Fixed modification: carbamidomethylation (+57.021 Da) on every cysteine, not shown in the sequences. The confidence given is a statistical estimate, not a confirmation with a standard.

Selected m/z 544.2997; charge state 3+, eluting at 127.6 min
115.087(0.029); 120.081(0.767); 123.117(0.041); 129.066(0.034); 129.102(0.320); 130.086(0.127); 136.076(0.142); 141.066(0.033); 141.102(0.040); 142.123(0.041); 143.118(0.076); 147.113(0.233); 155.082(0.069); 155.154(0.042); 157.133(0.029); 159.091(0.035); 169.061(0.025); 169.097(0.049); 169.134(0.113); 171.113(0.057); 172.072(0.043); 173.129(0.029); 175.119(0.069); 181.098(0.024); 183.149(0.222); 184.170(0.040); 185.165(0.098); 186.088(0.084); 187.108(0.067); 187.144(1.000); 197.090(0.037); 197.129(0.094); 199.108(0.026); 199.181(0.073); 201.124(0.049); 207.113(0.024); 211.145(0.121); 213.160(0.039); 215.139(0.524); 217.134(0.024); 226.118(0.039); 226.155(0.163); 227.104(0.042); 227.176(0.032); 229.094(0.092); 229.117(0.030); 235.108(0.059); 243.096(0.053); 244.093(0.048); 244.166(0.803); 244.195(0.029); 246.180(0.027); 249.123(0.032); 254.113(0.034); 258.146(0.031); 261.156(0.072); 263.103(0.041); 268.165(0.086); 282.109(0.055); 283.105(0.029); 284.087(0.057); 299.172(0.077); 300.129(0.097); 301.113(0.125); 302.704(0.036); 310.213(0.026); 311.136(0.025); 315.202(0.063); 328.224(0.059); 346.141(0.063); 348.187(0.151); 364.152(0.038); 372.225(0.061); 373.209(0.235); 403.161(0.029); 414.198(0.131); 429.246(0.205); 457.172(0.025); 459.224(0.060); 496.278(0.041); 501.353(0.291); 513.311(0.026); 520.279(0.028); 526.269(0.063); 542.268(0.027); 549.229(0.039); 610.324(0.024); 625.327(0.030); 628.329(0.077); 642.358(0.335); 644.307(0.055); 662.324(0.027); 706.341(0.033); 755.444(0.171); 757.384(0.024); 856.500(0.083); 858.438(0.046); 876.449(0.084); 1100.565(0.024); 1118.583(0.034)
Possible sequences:
#1 TLIGQDFTLVNGGAPK: 0.99
Formula: C73H119N19O23
Monoisotopic mass: 1629.8726 Da
Explained intensity: 69%
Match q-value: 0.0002
Protein: Peptidase_M13_N domain-containing protein (nep-17, O45569)
Observed mass: 1629.877 Da
Residues whose order the peaks leave open: T1-L2, G4-Q5, F7-T8, V10-N11
Peaks accounted for: 147.113 y1; 244.166 y2; 315.202 y3; 372.225 y4; 429.246 y5; 642.358 y7; 755.444 y8; 1118.583 y11; 215.139 b2; 328.224 b3; 628.329 b6; 876.449 b8; 129.102 y1-H2O; 130.086 y1-NH3; 226.155 y2-H2O; 526.269 y6-NH3; 625.327 y7-NH3; 1100.565 y11-H2O; 197.129 b2-H2O; 310.213 b3-H2O; 496.278 b5-NH3; 610.324 b6-H2O; 757.384 b7-H2O; 858.438 b8-H2O; 187.144 a2; 129.066 int(GA); 141.102 int(AP-CO); 143.118 int(IG-CO); 169.097 int(AP); 171.113 int(IG); 172.072 int(NG); 185.165 int(LV-CO); 186.088 int(GQ); 199.181 int(LI-CO); 213.160 int(LV); 226.118 int(GAP); 227.176 int(LI); 229.094 int(NGG); 235.108 int(DF-CO); 244.093 int(QD); 249.123 int(FT); 263.103 int(DF); 299.172 int(IGQ); 300.129 int(NGGA); 301.113 int(GQD); 346.141 int(DFT-H2O); 364.152 int(DFT); 414.198 int(IGQD); 120.081 immonium F

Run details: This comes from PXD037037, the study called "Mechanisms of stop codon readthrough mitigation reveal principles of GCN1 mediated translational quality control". Species listed for the study: Caenorhabditis elegans and Homo sapiens. Protein cleavage by trypsin. Run on Q Exactive HF, fragmented with HCD.